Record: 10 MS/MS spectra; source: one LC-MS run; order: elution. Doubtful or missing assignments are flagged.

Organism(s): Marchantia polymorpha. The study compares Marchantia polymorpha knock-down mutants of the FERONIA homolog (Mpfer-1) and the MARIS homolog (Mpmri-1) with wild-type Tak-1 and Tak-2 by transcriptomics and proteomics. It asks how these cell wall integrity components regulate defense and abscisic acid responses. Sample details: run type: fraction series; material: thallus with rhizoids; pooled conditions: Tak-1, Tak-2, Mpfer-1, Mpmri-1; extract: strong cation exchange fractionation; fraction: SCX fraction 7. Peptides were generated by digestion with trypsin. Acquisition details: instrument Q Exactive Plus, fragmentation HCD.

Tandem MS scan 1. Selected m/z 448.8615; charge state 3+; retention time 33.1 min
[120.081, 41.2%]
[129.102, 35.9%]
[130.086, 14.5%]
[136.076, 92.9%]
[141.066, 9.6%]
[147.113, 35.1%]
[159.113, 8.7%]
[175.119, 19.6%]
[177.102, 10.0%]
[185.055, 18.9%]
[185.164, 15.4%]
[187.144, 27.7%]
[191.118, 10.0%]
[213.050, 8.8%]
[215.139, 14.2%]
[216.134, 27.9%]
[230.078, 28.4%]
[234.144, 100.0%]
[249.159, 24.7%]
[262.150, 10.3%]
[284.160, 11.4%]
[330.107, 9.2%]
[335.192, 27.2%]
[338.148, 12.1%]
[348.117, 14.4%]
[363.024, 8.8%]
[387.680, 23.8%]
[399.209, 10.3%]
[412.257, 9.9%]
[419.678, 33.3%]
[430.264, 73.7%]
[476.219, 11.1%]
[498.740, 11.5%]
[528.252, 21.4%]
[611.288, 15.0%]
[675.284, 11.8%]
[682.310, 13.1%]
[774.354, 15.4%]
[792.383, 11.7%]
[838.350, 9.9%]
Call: DNYLYM[Oxidation]EHSR isolated at M+1, almost certain
PTMs: oxidation on M6
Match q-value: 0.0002
Annotated peaks:
mz,ion
136.076,imm Y
175.119,y1
213.050,b2-NH3
230.078,b2
262.150,y2
338.148,y5++
387.680,y6-CH4SO++
399.209,y3
419.678,y6++
476.219,y7++
528.252,y4
611.288,y5-CH4SO
675.284,y5
774.354,y6-CH4SO
838.350,y6

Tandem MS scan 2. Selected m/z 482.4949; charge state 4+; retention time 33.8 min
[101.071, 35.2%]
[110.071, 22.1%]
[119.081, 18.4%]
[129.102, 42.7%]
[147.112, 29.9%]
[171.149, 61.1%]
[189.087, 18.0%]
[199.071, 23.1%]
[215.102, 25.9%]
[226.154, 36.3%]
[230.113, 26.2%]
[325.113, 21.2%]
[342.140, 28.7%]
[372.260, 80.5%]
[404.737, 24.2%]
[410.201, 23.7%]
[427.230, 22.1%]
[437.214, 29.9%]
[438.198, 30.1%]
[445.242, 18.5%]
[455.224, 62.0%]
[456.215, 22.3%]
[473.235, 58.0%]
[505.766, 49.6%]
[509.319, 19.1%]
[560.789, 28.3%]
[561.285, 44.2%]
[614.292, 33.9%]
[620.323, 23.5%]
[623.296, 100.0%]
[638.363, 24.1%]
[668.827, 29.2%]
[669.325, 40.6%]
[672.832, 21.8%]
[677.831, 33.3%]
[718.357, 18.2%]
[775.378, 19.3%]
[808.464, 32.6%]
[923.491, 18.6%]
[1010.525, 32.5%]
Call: QGSSIVDTQSDGIEHPKK isolated at M+1, almost certain
PTMs: none
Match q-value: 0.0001
Annotated peaks:
mz,ion
101.071,a1
110.071,imm H
129.102,y1-H2O
147.112,y1
215.102,int VD
226.154,int PK
230.113,int TQ
342.140,b4-H2O
372.260,y3
404.737,y7++
437.214,int GIEH
445.242,a5
455.224,b5-H2O
473.235,b5
505.766,y9++
509.319,y4
560.789,y10-H2O++
561.285,y10-NH3++
620.323,y11++
638.363,y5
668.827,y12-H2O++
669.325,b7-H2O
677.831,y12++
718.357,y13-H2O++
808.464,y7
923.491,y8
1010.525,y9

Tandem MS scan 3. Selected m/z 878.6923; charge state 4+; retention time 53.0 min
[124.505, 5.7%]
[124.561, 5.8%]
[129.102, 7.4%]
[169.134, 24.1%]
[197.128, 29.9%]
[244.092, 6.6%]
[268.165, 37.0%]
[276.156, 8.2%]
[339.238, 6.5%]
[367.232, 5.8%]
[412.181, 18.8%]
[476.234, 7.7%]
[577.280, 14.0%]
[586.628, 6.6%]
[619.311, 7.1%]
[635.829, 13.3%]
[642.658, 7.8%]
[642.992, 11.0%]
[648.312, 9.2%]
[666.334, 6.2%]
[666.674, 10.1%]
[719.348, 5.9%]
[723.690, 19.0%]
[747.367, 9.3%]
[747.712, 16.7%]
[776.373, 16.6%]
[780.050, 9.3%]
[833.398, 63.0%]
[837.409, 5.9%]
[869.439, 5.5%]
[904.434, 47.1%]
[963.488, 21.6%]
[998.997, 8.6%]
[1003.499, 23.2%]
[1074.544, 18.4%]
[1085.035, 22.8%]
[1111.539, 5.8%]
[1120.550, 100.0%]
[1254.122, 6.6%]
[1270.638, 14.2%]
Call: VEKKDEQPVEGHPAAAAPAAGDAPVAVAGGAATAEEK isolated at M+2, highly likely
PTMs: none
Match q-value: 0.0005
Annotated peaks:
mz,ion
129.102,y1-H2O
169.134,int PV-CO
197.128,int PV
244.092,int AGD
268.165,int APV
276.156,y2
367.232,int PVAV
412.181,int PAAGD
476.234,y4
577.280,y5
586.628,b17+++
635.829,y14++
642.658,b19+++
642.992,b19+++ 13C
648.312,y6
666.334,b20+++
666.674,b20+++ 13C
719.348,y7
723.690,b22+++
747.367,b23+++
776.373,y8
833.398,y9
869.439,b27+++
904.434,y10
963.488,b19++
998.997,b20++
1003.499,y11
1074.544,y12
1085.035,b22++
1111.539,b23-H2O++
1120.550,b23++
1254.122,b26++
1270.638,y14

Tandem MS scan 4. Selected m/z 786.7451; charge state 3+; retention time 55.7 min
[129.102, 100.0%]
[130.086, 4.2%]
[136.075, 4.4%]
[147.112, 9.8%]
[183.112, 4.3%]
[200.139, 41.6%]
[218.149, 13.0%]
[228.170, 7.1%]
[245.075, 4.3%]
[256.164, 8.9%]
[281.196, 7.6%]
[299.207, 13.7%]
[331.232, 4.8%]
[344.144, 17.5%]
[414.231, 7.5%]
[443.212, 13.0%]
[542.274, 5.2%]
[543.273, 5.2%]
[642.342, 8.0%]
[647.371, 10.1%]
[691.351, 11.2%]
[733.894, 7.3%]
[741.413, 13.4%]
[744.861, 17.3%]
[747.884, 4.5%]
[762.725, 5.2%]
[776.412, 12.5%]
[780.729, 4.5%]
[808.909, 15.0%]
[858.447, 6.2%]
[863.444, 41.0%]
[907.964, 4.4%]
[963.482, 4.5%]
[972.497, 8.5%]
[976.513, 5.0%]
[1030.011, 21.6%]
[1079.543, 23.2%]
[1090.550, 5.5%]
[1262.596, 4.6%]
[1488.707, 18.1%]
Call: AKVDEVVKPEGDNISESSAALAK isolated at M+1, almost certain
PTMs: none
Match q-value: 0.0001
Annotated peaks:
mz,ion
129.102,y1-H2O
130.086,y1-NH3
147.112,y1
183.112,b2-NH3
200.139,b2
218.149,y2
228.170,int KV
245.075,int DE
256.164,int AAL
281.196,b3-H2O
299.207,b3
331.232,y3
344.144,int VDE
414.231,b4
443.212,int VDEV
543.273,b5
642.342,b6
647.371,y7
691.351,b13++
741.413,b7
744.861,y15++
747.884,b14++
762.725,y22+++
776.412,y8
780.729,precursor-NH3+++
808.909,y16++
858.447,y17++
863.444,y9
972.497,y19++
1030.011,y20++
1079.543,y21++
1488.707,y15

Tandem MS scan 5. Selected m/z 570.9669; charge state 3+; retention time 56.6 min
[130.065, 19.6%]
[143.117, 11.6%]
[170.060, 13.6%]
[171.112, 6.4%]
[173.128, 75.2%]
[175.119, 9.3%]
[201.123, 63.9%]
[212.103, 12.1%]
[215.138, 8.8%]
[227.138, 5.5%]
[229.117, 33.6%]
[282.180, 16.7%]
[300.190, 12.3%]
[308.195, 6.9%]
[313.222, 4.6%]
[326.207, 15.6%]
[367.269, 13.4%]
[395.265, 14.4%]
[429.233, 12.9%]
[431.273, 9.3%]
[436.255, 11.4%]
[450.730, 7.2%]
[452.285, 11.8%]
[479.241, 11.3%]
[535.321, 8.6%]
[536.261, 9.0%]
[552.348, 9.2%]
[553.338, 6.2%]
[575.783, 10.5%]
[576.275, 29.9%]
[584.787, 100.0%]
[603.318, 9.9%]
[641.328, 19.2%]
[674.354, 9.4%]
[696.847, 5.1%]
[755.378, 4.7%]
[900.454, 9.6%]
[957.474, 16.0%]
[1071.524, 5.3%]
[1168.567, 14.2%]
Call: SLVEIPNGPEAGDQKR isolated at M+1, almost certain
PTMs: none
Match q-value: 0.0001
Annotated peaks:
mz,ion
173.128,a2
175.119,y1
201.123,b2
212.103,int PN
229.117,int VE
282.180,b3-H2O
300.190,b3
429.233,b4
431.273,y3
450.730,y8++
479.241,y9++
536.261,y10++
575.783,y11-H2O++
576.275,y11-NH3++
584.787,y11++
603.318,y5
641.328,y12++
674.354,y6
696.847,y13-H2O++
755.378,y14++
900.454,y8
957.474,y9
1071.524,y10
1168.567,y11

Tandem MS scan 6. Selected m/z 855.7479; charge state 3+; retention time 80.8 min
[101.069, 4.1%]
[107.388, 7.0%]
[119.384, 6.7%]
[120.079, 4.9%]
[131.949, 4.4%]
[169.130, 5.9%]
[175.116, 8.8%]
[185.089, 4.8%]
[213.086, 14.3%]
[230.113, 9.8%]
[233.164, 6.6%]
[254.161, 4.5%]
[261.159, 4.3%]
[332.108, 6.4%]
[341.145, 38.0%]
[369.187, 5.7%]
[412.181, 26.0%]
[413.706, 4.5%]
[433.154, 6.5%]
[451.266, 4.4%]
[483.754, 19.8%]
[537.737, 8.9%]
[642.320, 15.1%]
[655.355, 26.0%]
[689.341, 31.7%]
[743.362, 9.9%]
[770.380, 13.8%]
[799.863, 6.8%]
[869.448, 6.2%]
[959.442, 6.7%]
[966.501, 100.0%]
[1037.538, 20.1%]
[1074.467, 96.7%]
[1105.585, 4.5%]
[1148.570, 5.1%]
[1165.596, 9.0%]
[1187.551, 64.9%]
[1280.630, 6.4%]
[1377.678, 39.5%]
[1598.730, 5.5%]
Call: RPDSSVTTDDIPDQAPVDGFYLR isolated at M+1, almost certain
PTMs: none
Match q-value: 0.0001
Annotated peaks:
mz,ion
101.069,imm Q
120.079,imm F
175.116,y1
213.086,int PD
254.161,b2
332.108,int TDD
341.145,int PDQ
369.187,b3
412.181,int PDQA
413.706,b8-H2O++
433.154,int TTDD
451.266,y3
483.754,y8++
537.737,b10++
642.320,b6
655.355,y5
689.341,y12++
743.362,b7
770.380,y6
799.863,b15++
869.448,y7
959.442,b9
966.501,y8
1037.538,y9
1074.467,b10
1148.570,y10-NH3
1165.596,y10
1187.551,b11
1280.630,y11
1377.678,y12
1598.730,b15

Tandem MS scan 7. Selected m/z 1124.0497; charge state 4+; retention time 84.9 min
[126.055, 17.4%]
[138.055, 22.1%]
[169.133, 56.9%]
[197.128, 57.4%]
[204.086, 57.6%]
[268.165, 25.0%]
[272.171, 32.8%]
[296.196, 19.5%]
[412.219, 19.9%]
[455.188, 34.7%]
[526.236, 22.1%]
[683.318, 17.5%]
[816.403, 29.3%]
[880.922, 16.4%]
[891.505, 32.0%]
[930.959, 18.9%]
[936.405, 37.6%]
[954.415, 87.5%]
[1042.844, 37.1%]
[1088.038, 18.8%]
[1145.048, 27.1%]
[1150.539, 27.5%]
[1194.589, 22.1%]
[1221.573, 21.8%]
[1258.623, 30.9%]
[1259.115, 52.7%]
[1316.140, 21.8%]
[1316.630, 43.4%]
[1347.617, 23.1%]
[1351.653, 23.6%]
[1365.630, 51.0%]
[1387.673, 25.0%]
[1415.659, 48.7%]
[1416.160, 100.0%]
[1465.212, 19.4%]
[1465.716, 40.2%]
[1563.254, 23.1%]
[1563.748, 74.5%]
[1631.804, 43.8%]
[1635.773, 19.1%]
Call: unassigned

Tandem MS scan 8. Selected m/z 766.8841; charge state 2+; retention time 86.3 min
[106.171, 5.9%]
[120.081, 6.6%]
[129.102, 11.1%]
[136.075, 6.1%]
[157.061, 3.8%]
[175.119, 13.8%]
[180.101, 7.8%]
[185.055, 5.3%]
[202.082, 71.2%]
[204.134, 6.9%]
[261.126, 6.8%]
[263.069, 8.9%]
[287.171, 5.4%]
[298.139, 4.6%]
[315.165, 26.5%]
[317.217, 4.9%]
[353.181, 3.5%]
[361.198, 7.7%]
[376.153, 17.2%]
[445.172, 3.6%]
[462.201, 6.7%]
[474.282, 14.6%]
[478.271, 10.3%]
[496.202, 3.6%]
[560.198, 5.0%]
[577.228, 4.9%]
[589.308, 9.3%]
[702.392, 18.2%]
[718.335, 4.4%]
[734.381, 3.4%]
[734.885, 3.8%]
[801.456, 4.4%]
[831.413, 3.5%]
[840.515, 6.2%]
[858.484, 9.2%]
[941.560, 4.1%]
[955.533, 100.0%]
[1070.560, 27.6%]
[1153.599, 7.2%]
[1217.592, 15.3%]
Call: SNIM[Oxidation]DPGVLDLWR isolated at M+1, almost certain
PTMs: oxidation on M4
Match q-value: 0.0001
Annotated peaks:
mz,ion
175.119,y1
185.055,b2-NH3
202.082,b2
261.126,int IM[Oxidation]
263.069,int M[Oxidation]D
287.171,a3
298.139,b3-NH3
315.165,b3
361.198,y2
376.153,int IM[Oxidation]D
445.172,b4-NH3
462.201,b4
474.282,y3
478.271,y8++
560.198,b5-NH3
577.228,b5
589.308,y4
702.392,y5
734.381,precursor-CH4SO++
734.885,precursor-CH4SO++ 13C
801.456,y6
858.484,y7
955.533,y8
1070.560,y9
1153.599,y10-CH4SO
1217.592,y10

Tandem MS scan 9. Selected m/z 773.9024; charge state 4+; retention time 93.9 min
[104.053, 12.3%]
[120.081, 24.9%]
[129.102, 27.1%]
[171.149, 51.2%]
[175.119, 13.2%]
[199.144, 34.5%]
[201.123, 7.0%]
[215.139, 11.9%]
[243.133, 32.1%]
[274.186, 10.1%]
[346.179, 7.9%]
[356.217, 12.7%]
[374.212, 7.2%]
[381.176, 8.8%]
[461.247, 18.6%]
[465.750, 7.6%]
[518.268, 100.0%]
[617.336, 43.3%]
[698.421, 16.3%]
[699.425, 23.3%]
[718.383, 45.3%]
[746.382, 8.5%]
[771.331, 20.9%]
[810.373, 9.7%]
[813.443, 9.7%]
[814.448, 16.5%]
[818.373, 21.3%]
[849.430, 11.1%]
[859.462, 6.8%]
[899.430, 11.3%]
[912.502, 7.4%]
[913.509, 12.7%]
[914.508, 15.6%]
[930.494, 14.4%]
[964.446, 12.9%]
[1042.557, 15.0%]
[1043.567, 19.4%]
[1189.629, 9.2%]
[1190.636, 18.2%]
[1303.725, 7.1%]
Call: VVM[Oxidation]ATDLLALTSLKPPGEFGADMTVGSAQR isolated at M+1, almost certain
PTMs: oxidation on M3
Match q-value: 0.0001
Annotated peaks:
mz,ion
104.053,imm M
120.081,imm F
171.149,a2
175.119,y1
199.144,b2
201.123,int SL
215.139,int LT
346.179,b3
374.212,y3
381.176,int PPGE
461.247,y4
518.268,b5
617.336,y6
718.383,y7
746.382,b7
810.373,y16++
849.430,y8
859.462,b8
912.502,b9-H2O
913.509,b9-H2O 13C
930.494,b9
964.446,y9
1043.567,b10

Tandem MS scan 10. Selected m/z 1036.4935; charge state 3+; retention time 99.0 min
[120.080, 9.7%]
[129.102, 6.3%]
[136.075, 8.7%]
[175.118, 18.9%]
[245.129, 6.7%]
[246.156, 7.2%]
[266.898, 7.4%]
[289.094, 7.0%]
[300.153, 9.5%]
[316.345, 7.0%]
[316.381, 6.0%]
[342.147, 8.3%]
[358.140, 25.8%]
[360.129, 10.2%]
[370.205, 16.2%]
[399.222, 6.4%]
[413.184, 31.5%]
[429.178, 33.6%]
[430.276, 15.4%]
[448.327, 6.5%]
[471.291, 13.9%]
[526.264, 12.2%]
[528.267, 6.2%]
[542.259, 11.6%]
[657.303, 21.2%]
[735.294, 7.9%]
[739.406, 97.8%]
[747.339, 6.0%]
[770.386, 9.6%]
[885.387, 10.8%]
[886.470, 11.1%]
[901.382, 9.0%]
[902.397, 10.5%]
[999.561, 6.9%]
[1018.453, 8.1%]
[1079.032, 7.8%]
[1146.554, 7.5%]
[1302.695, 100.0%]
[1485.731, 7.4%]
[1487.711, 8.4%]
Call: QVMALC[Carbamidomethyl]QAPFLMDDPNAGM[Oxidation]LFPPDAIAR isolated at M+2, more likely than not / QVMALC[Carbamidomethyl]QAPFLM[Oxidation]DDPNAGMLFPPDAIAR isolated at M+2, less likely / Q[Deamidated]VMALC[Carbamidomethyl]QAPFLMDDPNAGM[Oxidation]LFPPDAIAR isolated at M+1, less likely
Annotated peaks under the best match:
mz,ion
120.080,imm F
175.118,y1
245.129,int PF
246.156,y2
289.094,int C[Carbamidomethyl]Q
300.153,int DAI
342.147,b3-NH3
360.129,int C[Carbamidomethyl]QA
370.205,y7++
413.184,b4-NH3
430.276,y4
526.264,b5-NH3
528.267,y5-NH3
739.406,y7
885.387,b8-NH3
886.470,y8
999.561,y9
1146.554,b10
1485.731,y14